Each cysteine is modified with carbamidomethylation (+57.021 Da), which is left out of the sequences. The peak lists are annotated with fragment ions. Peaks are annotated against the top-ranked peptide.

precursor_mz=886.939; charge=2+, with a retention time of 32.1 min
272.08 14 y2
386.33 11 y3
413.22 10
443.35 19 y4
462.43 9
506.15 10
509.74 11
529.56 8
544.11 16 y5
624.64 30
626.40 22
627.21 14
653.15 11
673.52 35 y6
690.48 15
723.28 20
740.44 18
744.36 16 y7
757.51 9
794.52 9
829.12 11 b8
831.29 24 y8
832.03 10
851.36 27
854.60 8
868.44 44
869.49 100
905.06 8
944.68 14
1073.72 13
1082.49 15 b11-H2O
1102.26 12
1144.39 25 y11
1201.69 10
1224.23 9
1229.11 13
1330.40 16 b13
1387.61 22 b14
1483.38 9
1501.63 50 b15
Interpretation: GLLDTEAELSAETGNPR (firm, 99%)
Elemental formula: C73H121N21O30 | Calculated monoisotopic mass: 1771.8588 Da | Share of listed intensity explained: 37% | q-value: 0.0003 | From protein: Tetrahydromethanopterin S-methyltransferase subunit H (ACWI_08990, A0A1F2PL57) | Protein's organism: Acetobacterium wieringae

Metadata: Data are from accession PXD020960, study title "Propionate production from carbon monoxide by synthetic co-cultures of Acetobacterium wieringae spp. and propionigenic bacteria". Species in the dataset: Acetobacterium wieringae and Anaerotignum neopropionicum DSM 3847. Conditions of this sample: strain: Acetobacterium wieringae strain JM + Anaerotignum neopropionicum DSM 3847; material: cell pellet; treatment: carbon monoxide with 20 mM acetate; medium: basal medium with 1 mM formate, 0.1 g/L yeast extract, 20 mM acetate, CO/N2/CO2 (50:30:20) headspace; time: day 4; extract: SDS lysate, in-gel trypsin digest; fraction: gel slice 1. Peptides were generated by digestion with trypsin. Instrument and fragmentation method: LTQ Orbitrap, CID. The fragment scans are low resolution (about ±0.5 m/z).